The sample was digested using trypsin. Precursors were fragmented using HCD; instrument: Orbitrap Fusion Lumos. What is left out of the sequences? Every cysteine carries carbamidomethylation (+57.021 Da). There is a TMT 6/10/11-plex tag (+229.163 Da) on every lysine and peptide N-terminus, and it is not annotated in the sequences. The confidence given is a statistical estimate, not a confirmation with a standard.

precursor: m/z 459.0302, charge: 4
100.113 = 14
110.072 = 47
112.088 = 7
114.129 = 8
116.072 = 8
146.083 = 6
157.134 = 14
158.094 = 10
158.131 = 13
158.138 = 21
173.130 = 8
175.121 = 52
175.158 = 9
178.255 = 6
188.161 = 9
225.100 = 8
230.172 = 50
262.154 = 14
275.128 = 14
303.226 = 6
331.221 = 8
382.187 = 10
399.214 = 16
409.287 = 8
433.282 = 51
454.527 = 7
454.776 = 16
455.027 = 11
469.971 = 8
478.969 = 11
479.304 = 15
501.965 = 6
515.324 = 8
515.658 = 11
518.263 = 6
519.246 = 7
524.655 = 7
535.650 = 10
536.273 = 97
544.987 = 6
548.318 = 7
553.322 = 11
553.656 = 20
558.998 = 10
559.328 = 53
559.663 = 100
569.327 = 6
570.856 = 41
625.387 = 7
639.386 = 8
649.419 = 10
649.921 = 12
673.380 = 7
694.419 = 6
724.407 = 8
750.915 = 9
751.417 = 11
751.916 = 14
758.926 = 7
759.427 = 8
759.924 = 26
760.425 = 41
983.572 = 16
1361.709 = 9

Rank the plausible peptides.
THKKDHHSR (near certain, 99%)

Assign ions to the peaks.
- 110.072: immonium H
- 112.088: immonium R-NH3
- 158.094: y1-NH3
- 175.121: y1
- 230.172: tag ion
- 262.154: y2
- 303.226: a1
- 331.221: b1
- 382.187: y3-NH3
- 399.214: y3
- 433.282: b5^3
- 454.527: p-H2O^4
- 454.776: p-NH3^4
- 455.027: p-NH3^4 isotope
- 478.969: b6^3
- 479.304: b6^3 isotope
- 518.263: y4-H2O
- 519.246: y4-NH3
- 524.655: b7^3
- 536.273: y4
- 649.419: b5^2
- 649.921: b5^2 isotope

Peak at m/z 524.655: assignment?
m/z 524.655 is assigned as b7^3, that is, the first 7 residues (THKKDHH), charge 3+.

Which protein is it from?
Small ribosomal subunit protein uS15 (rpsO, Q24UJ1), residues 44 to 52.